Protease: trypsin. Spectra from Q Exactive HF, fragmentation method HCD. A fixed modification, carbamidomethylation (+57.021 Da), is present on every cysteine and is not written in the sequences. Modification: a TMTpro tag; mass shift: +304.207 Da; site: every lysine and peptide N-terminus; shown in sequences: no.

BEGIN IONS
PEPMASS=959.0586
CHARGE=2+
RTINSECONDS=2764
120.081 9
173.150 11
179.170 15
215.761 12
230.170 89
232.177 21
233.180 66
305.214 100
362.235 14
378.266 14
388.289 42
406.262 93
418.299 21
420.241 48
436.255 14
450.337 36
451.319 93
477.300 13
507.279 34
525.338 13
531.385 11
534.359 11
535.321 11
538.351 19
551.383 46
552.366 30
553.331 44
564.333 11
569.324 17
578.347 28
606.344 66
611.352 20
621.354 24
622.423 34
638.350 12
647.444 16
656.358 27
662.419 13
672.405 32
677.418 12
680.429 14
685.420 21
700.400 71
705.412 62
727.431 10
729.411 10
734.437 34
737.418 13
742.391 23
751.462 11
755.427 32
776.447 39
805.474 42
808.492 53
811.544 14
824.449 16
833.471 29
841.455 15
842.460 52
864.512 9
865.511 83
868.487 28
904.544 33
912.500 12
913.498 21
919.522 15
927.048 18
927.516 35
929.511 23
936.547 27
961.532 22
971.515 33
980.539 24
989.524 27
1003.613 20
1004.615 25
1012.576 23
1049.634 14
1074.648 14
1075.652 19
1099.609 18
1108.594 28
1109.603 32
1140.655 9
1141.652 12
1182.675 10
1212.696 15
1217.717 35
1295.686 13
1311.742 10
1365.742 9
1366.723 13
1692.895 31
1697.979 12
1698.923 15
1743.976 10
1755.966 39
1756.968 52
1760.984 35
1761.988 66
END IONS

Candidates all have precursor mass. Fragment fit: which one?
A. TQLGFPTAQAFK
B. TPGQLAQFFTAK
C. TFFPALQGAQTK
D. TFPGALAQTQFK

Option C.

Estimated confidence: 0.99
Annotation: F immonium (120.081), whole tag (305.214), a1 (378.266), b1 (406.262), y1 (451.319), a2 (525.338), y2-H2O (534.359), b2-H2O (535.321), y2 (552.366), b2 (553.331), y3-H2O (662.419), a3 (672.405), y3 (680.429), b3 (700.400), y4-NH3 (734.437), y4 (751.462), y5 (808.492), b5 (868.487), y6-NH3 (919.522), y6 (936.547), y7 (1049.634), y9 (1217.717), b10 (1365.742)